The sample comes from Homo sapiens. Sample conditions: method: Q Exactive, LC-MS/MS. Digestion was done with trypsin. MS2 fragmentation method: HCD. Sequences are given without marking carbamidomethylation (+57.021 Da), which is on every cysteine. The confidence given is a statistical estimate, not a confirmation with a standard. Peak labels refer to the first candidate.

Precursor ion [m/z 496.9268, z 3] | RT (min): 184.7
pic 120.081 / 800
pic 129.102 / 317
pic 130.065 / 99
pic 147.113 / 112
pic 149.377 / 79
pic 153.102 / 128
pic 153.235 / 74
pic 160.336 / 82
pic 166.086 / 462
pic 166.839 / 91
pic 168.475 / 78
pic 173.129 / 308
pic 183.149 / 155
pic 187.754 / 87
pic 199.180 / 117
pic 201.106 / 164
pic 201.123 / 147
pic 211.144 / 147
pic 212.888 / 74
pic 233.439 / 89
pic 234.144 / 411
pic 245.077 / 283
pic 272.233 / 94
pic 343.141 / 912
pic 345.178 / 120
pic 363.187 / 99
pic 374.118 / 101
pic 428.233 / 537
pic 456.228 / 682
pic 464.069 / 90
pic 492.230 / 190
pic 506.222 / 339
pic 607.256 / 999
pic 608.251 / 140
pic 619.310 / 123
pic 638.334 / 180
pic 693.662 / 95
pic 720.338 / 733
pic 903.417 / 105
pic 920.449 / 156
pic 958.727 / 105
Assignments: 607.256 y5+; 343.141 b3+; 720.338 y6+; 456.228 b4+; 428.233 a4+; 234.144 y2+; 129.102 y1-H2O+; 173.129 internal IS-CO; 245.077 internal DE; 492.230 y4+; 638.334 b6-H2O+; 201.106 a2+; 920.449 y8+; 201.123 internal IS; 345.178 y3-H2O+; 147.113 y1+; 374.118 internal DEE; 363.187 y3+
Rank 1: PMNIISLIDEESK, probability 99%
Modified residues: none | Mass error: +3.0 ppm | Share of listed intensity explained: 64% | Bond coverage: 9 of 12 | Organism: Homo sapiens | Observed mass: 1487.759 Da | Residues whose order the peaks leave open: P1-N3, S6-L7